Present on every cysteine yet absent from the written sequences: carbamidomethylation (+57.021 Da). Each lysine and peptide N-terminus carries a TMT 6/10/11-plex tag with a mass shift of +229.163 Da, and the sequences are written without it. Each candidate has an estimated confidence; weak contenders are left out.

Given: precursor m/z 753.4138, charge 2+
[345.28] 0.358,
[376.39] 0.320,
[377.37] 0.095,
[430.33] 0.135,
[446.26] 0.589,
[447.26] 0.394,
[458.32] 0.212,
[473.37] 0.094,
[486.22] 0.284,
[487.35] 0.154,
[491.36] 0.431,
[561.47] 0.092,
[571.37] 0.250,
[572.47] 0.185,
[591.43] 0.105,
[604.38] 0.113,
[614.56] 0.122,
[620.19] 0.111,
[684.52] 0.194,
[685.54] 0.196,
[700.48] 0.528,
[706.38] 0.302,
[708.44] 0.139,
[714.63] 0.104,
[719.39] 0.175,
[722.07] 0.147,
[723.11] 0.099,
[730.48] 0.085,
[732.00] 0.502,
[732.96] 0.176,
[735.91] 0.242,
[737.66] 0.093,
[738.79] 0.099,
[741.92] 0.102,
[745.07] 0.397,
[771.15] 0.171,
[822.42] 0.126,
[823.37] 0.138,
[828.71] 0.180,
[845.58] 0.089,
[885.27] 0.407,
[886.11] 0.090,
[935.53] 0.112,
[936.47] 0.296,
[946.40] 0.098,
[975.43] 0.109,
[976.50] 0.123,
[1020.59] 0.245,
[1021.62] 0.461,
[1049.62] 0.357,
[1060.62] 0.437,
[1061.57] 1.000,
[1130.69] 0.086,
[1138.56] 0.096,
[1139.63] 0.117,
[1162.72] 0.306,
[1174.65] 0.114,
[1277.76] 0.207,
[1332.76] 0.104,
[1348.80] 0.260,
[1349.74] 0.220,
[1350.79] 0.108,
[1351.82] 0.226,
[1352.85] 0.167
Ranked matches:
#1 DILLCTDIASR, 99%
Monoisotopic mass: 1504.8122 Da | Error: +0.5 ppm | Intensity explained: 18% | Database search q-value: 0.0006 | Protein: Probable ATP-dependent RNA helicase DDX28 (DDX28, Q9NUL7) | Protein positions: 449-459 | Species: Homo sapiens | Measured neutral mass: 1504.813 Da | Order not fixed by the main ion series: C5-T6, I8-R11
Assignments: 345.28 b_1+ | 430.33 a_2+ | 446.26 y_4+ | 458.32 b_2+ | 561.47 y_5+ | 571.37 b_3+ | 684.52 b_4+ | 822.42 y_7+ | 935.53 y_8+ | 1060.62 b_7+

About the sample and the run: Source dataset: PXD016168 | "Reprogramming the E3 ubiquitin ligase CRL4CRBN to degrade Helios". The origin of the sample is Homo sapiens. Sample conditions: run type: fraction series; strain: Jurkat; material: cells; health: T-cell acute lymphoblastic leukemia cell line; time: 4 hours; tmt channels: vehicle (DMSO) x3, ALV1 1 µM, ALV2 1 µM; fraction: 22. Protein digestion was performed with trypsin. Acquisition: CID on Orbitrap Fusion Lumos. Fragments were measured at unit resolution, so match them within 0.5 m/z.